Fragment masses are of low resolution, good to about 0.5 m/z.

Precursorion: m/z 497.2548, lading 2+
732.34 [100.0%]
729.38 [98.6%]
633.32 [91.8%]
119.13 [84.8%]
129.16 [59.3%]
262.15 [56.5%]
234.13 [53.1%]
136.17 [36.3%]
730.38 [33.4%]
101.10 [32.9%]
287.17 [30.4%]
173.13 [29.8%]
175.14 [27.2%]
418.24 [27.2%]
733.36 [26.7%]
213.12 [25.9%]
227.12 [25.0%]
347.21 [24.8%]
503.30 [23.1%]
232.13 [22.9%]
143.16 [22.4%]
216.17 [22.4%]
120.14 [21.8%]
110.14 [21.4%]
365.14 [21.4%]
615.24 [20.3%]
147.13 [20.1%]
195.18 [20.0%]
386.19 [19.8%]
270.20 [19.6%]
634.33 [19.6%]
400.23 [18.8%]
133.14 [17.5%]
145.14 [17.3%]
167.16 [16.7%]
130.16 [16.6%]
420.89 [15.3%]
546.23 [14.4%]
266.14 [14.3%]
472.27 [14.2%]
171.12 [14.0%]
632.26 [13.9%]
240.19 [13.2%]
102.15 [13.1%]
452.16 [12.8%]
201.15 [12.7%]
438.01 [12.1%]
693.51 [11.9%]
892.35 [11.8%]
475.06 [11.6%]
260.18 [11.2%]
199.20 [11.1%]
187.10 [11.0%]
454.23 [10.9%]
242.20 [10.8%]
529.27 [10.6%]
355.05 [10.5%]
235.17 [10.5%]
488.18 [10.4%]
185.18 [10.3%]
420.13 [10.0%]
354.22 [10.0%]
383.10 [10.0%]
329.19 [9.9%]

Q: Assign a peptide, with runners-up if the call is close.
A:
- TC(cam)VSQALSK: near certain, 99%

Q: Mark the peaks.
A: 129.16 y1-H2O, 147.13 y1, 234.13 y2, 262.15 b2, 329.19 y3-H2O, 347.21 y3, 400.23 y4-H2O, 418.24 y4, 488.18 prec-H2O 2+, 529.27 y5-NH3, 546.23 y5, 633.32 y6, 634.33 y6 isotope, 732.34 y7, 733.36 y7 isotope, 892.35 y8

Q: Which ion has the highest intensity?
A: Peak at m/z 732.34, assigned y7: the last 7 residues (VSQALSK), charge 1+.

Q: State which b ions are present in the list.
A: b2.

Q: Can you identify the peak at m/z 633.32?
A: That's y6 at m/z 633.32, in other words the last 6 residues (SQALSK), charge 1+.

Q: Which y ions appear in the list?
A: y1, y2, y3, y4, y5, y6, y7 and y8.